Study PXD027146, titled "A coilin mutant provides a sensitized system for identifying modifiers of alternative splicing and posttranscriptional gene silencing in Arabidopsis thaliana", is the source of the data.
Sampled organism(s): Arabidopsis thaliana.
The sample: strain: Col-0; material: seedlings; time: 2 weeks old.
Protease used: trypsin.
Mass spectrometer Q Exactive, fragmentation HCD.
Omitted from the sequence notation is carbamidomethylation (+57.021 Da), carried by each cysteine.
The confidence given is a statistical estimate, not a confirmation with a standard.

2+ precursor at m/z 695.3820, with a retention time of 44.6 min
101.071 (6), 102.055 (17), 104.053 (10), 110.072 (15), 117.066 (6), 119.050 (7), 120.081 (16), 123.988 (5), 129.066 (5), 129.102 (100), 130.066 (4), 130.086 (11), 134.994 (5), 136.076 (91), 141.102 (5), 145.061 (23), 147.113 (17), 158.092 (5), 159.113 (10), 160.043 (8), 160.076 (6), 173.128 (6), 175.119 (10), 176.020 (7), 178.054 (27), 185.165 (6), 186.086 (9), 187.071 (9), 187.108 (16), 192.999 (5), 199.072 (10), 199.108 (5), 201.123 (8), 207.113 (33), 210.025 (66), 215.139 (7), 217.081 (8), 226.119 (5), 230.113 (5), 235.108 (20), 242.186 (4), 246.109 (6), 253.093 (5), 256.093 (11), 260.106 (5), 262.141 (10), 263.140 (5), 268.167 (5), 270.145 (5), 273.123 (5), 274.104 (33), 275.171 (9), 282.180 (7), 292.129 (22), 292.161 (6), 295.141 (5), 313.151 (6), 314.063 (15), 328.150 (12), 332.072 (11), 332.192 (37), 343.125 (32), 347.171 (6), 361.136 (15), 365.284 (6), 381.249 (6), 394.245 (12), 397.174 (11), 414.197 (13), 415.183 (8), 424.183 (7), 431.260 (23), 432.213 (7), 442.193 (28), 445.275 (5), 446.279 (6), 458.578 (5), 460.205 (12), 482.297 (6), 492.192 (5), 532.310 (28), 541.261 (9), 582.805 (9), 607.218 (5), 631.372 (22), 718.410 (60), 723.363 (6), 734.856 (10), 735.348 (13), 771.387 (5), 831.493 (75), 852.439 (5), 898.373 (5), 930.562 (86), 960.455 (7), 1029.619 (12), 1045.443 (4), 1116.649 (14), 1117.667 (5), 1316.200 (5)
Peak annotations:
102.055	immonium E
117.066	a2
129.102	y1-H2O
130.086	y1-NH3
145.061	b2
147.113	y1
186.086	int. GGA
201.123	y2-NH3
246.109	a3
256.093	b3-H2O
274.104	b3
275.171	y3
332.192	y4
343.125	b4-H2O
361.136	b4
431.260	y5
442.193	b5-H2O
460.205	b5
532.310	y6
541.261	b6-H2O
631.372	y7
718.410	y8
831.493	y9
930.562	y10
1029.619	y11
Hits: {"SGESVVLSVTVGGAK": "99%"}
PTMs: none
Error: -1.2 ppm